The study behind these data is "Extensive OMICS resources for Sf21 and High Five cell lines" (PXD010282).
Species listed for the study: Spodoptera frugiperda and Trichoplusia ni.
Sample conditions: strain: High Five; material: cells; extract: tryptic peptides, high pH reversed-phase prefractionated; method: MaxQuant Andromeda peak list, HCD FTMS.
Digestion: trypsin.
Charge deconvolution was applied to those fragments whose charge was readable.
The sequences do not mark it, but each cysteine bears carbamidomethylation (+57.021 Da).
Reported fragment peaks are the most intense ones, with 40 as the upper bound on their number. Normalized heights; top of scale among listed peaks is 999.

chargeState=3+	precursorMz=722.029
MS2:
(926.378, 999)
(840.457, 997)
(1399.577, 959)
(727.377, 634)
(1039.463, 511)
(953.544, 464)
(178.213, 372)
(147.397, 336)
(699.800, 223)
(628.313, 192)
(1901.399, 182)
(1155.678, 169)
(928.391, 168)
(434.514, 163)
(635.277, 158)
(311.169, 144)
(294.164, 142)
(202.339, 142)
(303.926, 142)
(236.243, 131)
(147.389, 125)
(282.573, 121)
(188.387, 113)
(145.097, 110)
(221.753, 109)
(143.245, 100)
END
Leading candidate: TAPPEEDTQEIIIVNEHTK
ID confidence: toss-up, 60%
Peak assignments:
- y5, 628.313
- y6, 727.377
- y7, 840.457
- y8, 953.544
- a2, 145.097